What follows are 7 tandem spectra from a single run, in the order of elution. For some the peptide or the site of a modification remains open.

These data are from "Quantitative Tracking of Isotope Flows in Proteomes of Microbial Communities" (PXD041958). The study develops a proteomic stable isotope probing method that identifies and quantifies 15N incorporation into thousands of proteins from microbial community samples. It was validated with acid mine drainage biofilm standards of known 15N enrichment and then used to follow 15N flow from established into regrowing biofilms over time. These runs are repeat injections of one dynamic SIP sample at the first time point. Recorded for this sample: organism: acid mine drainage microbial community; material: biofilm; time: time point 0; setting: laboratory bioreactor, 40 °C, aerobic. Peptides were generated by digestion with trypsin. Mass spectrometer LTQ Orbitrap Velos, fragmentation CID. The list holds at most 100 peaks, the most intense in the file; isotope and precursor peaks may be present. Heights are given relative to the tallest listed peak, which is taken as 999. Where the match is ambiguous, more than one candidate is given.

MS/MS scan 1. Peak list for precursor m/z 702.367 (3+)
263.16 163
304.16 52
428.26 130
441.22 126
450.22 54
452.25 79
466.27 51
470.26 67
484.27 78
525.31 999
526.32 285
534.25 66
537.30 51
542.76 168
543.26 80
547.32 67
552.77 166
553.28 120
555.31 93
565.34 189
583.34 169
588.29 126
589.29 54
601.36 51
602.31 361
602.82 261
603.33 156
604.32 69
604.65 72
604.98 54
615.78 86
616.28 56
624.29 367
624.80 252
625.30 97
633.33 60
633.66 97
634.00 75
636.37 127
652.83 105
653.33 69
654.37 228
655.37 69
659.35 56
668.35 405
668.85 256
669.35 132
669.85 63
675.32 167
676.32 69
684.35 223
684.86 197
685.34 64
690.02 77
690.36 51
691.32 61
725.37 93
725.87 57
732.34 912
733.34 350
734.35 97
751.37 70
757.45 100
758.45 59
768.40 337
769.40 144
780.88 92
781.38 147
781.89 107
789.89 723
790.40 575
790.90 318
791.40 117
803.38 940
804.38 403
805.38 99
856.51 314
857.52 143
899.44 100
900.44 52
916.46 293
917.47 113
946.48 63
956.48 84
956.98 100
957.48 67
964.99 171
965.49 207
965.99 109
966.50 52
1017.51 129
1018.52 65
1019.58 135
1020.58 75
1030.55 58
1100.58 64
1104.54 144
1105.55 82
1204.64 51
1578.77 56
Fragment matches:
- y5++, 263.16
- y4, 428.26
- y8-H2O++, 441.22
- y8++, 450.22
- y5, 525.31
- y5 isotope, 526.32
- y10-NH3++, 534.25
- y10++, 542.76
- y10++ isotope, 543.26
- y11-NH3++, 615.78
- y11-NH3++ isotope, 616.28
- y11++, 624.29
- y11++ isotope, 624.80
- y11++ 2nd isotope, 625.30
- b12-H2O++, 659.35
- b12++, 668.35
- b12++ isotope, 668.85
- b13++, 725.37
- b13++ isotope, 725.87
- y7-NH3, 751.37
- b7, 757.45
- b7 isotope, 758.45
- y7, 768.40
- y7 isotope, 769.40
- b14-H2O++, 780.88
- b14-NH3++, 781.38
- b14-NH3++ isotope, 781.89
- b14++, 789.89
- b14++ isotope, 790.40
- b14++ 2nd isotope, 790.90
- b14++ 3rd isotope, 791.40
- b8, 856.51
- b8 isotope, 857.52
- y8, 899.44
- y8 isotope, 900.44
- b18-NH3++, 956.48
- b18-NH3++ isotope, 956.98
- b18-NH3++ 2nd isotope, 957.48
- b18++, 964.99
- b18++ isotope, 965.49
- b18++ 2nd isotope, 965.99
- b18++ 3rd isotope, 966.50
- b9, 1019.58
- b9 isotope, 1020.58
- b11, 1204.64
- b14, 1578.77
Hits:
1) VIDKTSLVYGQMNEPPGVR at M+2: high, 99%
Matched intensity: 51%

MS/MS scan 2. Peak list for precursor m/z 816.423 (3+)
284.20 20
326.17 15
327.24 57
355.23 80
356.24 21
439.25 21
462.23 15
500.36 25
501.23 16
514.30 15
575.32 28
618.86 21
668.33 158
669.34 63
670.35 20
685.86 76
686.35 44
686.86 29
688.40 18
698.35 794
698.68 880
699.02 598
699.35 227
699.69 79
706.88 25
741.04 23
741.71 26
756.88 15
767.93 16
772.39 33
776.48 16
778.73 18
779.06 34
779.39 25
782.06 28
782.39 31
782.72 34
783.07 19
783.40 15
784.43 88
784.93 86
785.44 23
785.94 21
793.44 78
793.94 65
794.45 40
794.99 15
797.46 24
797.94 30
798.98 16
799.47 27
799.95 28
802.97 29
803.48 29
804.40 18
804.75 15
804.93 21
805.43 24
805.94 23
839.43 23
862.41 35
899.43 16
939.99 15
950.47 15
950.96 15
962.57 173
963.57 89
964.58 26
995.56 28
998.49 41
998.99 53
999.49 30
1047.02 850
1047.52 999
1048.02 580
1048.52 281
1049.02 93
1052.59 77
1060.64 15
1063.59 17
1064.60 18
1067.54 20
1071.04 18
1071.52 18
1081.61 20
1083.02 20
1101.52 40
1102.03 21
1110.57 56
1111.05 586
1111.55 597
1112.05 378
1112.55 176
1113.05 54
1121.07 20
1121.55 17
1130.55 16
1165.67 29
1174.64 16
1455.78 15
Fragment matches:
- b3, 284.20
- a4, 327.24
- b4, 355.23
- b4 isotope, 356.24
- y21+++, 741.04
- y22+++, 778.73
- y18++, 998.49
- y18++ isotope, 998.99
- y18++ 2nd isotope, 999.49
- y19++, 1047.02
- y19++ isotope, 1047.52
- y19++ 2nd isotope, 1048.02
- y19++ 3rd isotope, 1048.52
- y21++, 1111.05
- y21++ isotope, 1111.55
- y21++ 2nd isotope, 1112.05
- y21++ 3rd isotope, 1112.55
Hits:
1) LIGAPPGYVGYEEGGQ[Deamidated]LTEAIRR: low, 45%
2) other: low, 55%

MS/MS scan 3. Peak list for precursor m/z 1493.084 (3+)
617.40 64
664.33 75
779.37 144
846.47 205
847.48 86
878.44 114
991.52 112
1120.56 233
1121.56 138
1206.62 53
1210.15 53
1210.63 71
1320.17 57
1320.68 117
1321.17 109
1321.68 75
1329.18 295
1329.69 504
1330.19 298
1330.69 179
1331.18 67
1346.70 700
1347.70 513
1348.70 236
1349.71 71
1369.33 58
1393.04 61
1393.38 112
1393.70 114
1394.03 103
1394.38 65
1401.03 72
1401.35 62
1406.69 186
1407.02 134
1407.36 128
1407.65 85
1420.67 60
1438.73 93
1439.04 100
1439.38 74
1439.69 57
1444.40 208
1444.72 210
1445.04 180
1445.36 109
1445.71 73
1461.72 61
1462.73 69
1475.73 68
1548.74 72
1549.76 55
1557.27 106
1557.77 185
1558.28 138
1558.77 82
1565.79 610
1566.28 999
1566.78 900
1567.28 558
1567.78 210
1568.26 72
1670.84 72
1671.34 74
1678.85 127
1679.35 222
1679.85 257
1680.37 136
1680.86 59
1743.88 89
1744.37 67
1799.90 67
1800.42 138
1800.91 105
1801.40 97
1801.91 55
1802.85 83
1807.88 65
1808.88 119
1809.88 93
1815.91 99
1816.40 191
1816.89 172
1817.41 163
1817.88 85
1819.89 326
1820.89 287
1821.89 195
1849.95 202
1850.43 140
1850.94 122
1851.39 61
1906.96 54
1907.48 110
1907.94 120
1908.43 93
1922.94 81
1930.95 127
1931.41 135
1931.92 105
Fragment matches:
- y5, 617.40
- b6, 664.33
- b7, 779.37
- y7, 846.47
- y7 isotope, 847.48
- b8, 878.44
- b9, 991.52
- b10, 1120.56
- b10 isotope, 1121.56
- y21++, 1206.62
- b22++, 1210.15
- b24-H2O++, 1320.17
- b24-NH3++, 1320.68
- b24-NH3++ isotope, 1321.17
- b24-NH3++ 2nd isotope, 1321.68
- b24++, 1329.18
- b24++ isotope, 1329.69
- b24++ 2nd isotope, 1330.19
- b24++ 3rd isotope, 1330.69
- y12, 1346.70
- y12 isotope, 1347.70
- y12 2nd isotope, 1348.70
- y12 3rd isotope, 1349.71
- y37+++, 1393.04
- y37+++ isotope, 1393.38
- y37+++ 2nd isotope, 1393.70
- y37+++ 3rd isotope, 1394.03
- b13, 1420.67
- y13, 1461.72
- y13 isotope, 1462.73
- b14, 1548.74
- b28-NH3++, 1557.27
- b28-NH3++ isotope, 1557.77
- b28-NH3++ 2nd isotope, 1558.28
- b28-NH3++ 3rd isotope, 1558.77
- b28++, 1565.79
- b28++ isotope, 1566.28
- b28++ 2nd isotope, 1566.78
- b28++ 3rd isotope, 1567.28
- y30++, 1678.85
- y30++ isotope, 1679.35
- y30++ 2nd isotope, 1679.85
- y30++ 3rd isotope, 1680.37
- y32++, 1799.90
- y16-NH3, 1802.85
- b16, 1808.88
- b16 isotope, 1809.88
- b33++, 1815.91
- y16, 1819.89
- y16 isotope, 1820.89
- y16 2nd isotope, 1821.89
- y34++, 1906.96
- y34++ isotope, 1907.48
- b17, 1922.94
Hits:
1) LGEHNIDVLEGNEQFINAAKIITHPNFN[Deamidated]GNTLDNDIMLIK at M+1: fairly high, 90%
Matched intensity: 69%

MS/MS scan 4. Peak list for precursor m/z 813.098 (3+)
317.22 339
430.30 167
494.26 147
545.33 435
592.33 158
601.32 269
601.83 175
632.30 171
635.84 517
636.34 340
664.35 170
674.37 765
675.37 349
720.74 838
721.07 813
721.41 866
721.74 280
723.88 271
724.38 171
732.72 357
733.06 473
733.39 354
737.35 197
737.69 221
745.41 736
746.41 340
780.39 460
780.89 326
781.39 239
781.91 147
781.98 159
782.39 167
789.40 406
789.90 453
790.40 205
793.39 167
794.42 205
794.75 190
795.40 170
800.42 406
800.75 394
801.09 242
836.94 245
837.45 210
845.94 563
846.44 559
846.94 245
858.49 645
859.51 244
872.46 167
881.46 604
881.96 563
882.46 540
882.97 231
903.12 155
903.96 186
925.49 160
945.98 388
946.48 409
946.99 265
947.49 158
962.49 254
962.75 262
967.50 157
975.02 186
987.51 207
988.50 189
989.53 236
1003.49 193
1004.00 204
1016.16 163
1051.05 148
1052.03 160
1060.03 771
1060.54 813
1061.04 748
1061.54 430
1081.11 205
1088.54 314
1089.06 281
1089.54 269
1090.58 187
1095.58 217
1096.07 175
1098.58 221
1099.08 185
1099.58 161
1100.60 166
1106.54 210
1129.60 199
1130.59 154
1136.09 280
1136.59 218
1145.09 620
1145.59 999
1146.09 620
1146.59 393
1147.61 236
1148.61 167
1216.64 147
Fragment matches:
- y3, 317.22
- y4, 430.30
- b9++, 494.26
- y5, 545.33
- b11-H2O++, 592.33
- b11++, 601.32
- b11++ isotope, 601.83
- b12-H2O++, 635.84
- b12-H2O++ isotope, 636.34
- b13-H2O++, 664.35
- y6, 674.37
- y6 isotope, 675.37
- b14++, 723.88
- b14++ isotope, 724.38
- y7, 745.41
- y7 isotope, 746.41
- b15-H2O++, 780.39
- b15-H2O++ isotope, 780.89
- b15++, 789.40
- b15++ isotope, 789.90
- b15++ 2nd isotope, 790.40
- b16-H2O++, 836.94
- b16-H2O++ isotope, 837.45
- b16++, 845.94
- b16++ isotope, 846.44
- b16++ 2nd isotope, 846.94
- y8, 858.49
- b17-H2O++, 872.46
- b17++, 881.46
- b17++ isotope, 881.96
- b17++ 2nd isotope, 882.46
- b17++ 3rd isotope, 882.97
- b18++, 945.98
- b18++ isotope, 946.48
- b18++ 2nd isotope, 946.99
- b18++ 3rd isotope, 947.49
- b9, 987.51
- y9, 989.53
- b19++, 1003.49
- b20++, 1060.03
- b20++ isotope, 1060.54
- b20++ 2nd isotope, 1061.04
- b20++ 3rd isotope, 1061.54
- b21++, 1088.54
- y10, 1090.58
- y11-H2O, 1129.60
- y11-NH3, 1130.59
- b22-H2O++, 1136.09
- b22-H2O++ isotope, 1136.59
- b22++, 1145.09
- y22-NH3++, 1145.59
- y22-NH3++ isotope, 1146.09
- y22-NH3++ 2nd isotope, 1146.59
- y12-H2O, 1216.64
Hits:
1) KAM[Oxidation]LEDIAVLTSGTMIAEDLGLK at M+2: high, 99%
Matched intensity: 63%

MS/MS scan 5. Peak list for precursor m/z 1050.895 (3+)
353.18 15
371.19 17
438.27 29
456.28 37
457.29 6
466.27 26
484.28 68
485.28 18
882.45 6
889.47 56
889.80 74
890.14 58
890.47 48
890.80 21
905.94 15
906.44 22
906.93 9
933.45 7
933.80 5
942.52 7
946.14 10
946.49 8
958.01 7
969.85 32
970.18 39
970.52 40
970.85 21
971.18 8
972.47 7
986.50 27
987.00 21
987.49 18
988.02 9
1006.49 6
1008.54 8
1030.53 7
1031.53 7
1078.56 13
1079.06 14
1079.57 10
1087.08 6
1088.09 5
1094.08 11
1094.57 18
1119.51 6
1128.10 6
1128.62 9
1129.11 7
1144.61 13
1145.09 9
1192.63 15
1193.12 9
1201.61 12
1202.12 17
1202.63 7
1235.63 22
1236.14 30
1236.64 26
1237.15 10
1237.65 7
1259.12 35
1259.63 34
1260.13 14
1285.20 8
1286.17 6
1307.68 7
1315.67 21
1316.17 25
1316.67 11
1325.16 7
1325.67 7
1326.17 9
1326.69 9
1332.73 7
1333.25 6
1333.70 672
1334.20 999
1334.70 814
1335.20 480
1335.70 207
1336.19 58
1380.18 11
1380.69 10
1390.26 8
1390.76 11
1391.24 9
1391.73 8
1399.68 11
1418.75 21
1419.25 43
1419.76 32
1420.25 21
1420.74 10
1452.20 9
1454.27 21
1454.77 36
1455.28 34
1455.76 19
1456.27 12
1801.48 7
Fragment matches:
- b4-H2O, 353.18
- b4, 371.19
- a5, 456.28
- a5 isotope, 457.29
- b5-H2O, 466.27
- b5, 484.28
- b5 isotope, 485.28
- y17-NH3++, 905.94
- y17-NH3++ isotope, 906.44
- y18++, 958.01
- y29+++, 969.85
- y29+++ isotope, 970.18
- y29+++ 2nd isotope, 970.52
- y29+++ 3rd isotope, 970.85
- y19++, 986.50
- y19++ isotope, 987.00
- y21++, 1078.56
- y21++ isotope, 1079.06
- y21++ 2nd isotope, 1079.57
- y22++, 1128.10
- y24++, 1235.63
- y24++ isotope, 1236.14
- y24++ 2nd isotope, 1236.64
- y24++ 3rd isotope, 1237.15
- y25++, 1285.20
- y26-NH3++, 1325.16
- y26-NH3++ isotope, 1325.67
- y26-NH3++ 2nd isotope, 1326.17
- y26++, 1333.70
- y26++ isotope, 1334.20
- y26++ 2nd isotope, 1334.70
- y26++ 3rd isotope, 1335.20
- y27++, 1390.26
- y27++ isotope, 1390.76
- y28++, 1418.75
- y28++ isotope, 1419.25
- y28++ 2nd isotope, 1419.76
- y29++, 1454.27
- y29++ isotope, 1454.77
- y29++ 2nd isotope, 1455.28
Hits:
1) EIAGIPVSQVAIGSCTNSSYKDLLGIAAIMK at M+1: fairly high, 90%
Matched intensity: 77%

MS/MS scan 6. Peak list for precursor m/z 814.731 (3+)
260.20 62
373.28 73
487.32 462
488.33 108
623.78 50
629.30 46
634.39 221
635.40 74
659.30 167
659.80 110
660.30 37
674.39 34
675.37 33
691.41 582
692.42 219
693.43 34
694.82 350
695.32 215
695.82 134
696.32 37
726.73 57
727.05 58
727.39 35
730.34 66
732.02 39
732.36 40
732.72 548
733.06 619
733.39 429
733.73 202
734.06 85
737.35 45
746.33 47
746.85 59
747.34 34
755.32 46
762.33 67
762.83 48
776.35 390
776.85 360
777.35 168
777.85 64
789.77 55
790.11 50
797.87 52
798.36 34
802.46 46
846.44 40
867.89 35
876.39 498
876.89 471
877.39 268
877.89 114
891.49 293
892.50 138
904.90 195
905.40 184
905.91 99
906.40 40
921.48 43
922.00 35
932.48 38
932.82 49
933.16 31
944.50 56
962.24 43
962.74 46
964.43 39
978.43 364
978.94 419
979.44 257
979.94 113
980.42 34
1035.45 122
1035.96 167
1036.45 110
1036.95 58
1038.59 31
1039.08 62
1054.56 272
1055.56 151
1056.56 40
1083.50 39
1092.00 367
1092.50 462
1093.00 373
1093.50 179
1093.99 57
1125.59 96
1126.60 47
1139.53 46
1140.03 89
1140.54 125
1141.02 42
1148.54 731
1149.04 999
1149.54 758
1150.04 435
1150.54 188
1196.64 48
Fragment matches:
- y2, 260.20
- y3, 373.28
- y4, 487.32
- y4 isotope, 488.33
- b11++, 623.78
- y5, 634.39
- y5 isotope, 635.40
- b12++, 659.30
- b12++ isotope, 659.80
- b12++ 2nd isotope, 660.30
- y6-NH3, 674.39
- y6, 691.41
- y6 isotope, 692.42
- b13++, 694.82
- b13++ isotope, 695.32
- b13++ 2nd isotope, 695.82
- b14++, 776.35
- b14++ isotope, 776.85
- b14++ 2nd isotope, 777.35
- b14++ 3rd isotope, 777.85
- b16++, 876.39
- b16++ isotope, 876.89
- b16++ 2nd isotope, 877.39
- b16++ 3rd isotope, 877.89
- y8, 891.49
- y8 isotope, 892.50
- b17++, 904.90
- b17++ isotope, 905.40
- b17++ 2nd isotope, 905.91
- b17++ 3rd isotope, 906.40
- b18++, 978.43
- b18++ isotope, 978.94
- b18++ 2nd isotope, 979.44
- b18++ 3rd isotope, 979.94
- b19++, 1035.45
- b19++ isotope, 1035.96
- b19++ 2nd isotope, 1036.45
- b19++ 3rd isotope, 1036.95
- y9, 1054.56
- y9 isotope, 1055.56
- y9 2nd isotope, 1056.56
- b20++, 1092.00
- b20++ isotope, 1092.50
- b20++ 2nd isotope, 1093.00
- b20++ 3rd isotope, 1093.50
- y10, 1125.59
- y10 isotope, 1126.60
- b21-H2O++, 1139.53
- b21-NH3++, 1140.03
- b21-NH3++ isotope, 1140.54
- b21++, 1148.54
- b21++ isotope, 1149.04
- b21++ 2nd isotope, 1149.54
- b21++ 3rd isotope, 1150.04
- y11, 1196.64
Hits:
1) MVHN[Deamidated]GIEYGLMAAYAEGFNILK: medium, 75%
2) other: very low, 25%

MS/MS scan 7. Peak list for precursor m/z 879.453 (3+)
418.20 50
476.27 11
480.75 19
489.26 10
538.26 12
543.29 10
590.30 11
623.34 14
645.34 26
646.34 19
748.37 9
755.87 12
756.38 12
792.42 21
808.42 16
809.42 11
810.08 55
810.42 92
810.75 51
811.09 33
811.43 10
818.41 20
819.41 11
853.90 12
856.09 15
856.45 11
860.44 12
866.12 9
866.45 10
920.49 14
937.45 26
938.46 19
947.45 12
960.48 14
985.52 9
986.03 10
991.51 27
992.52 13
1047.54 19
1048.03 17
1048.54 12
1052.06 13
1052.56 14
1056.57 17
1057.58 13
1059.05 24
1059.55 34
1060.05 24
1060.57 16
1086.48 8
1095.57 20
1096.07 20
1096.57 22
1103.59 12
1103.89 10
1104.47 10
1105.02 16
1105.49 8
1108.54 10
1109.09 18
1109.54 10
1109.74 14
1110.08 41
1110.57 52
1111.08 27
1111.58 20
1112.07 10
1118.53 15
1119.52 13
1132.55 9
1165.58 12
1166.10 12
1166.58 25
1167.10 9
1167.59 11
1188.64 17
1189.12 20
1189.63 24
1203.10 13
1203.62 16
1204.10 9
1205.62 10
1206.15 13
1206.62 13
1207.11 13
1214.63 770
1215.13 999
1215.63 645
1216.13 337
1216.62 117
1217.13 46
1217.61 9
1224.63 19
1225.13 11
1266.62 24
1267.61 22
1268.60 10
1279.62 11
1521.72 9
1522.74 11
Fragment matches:
- y4, 418.20
- y9++, 480.75
- y10++, 538.26
- y22+++, 810.08
- y22+++ isotope, 810.42
- y22+++ 2nd isotope, 810.75
- y22+++ 3rd isotope, 811.09
- y9, 960.48
- y18++, 985.52
- y19++, 1059.05
- y19++ isotope, 1059.55
- y19++ 2nd isotope, 1060.05
- b20++, 1110.08
- b20++ isotope, 1110.57
- b20++ 2nd isotope, 1111.08
- b20++ 3rd isotope, 1111.58
- y21++, 1166.10
- b22++, 1203.10
- y22-H2O++, 1205.62
- y22++, 1214.63
- y22++ isotope, 1215.13
- y22++ 2nd isotope, 1215.63
- y22++ 3rd isotope, 1216.13
Hits:
1) AHPDVFNVLLQVLDDGRLTDGQ[Deamidated]GR: fairly high, 85%
2) other: very low, 15%
Matched intensity: 73%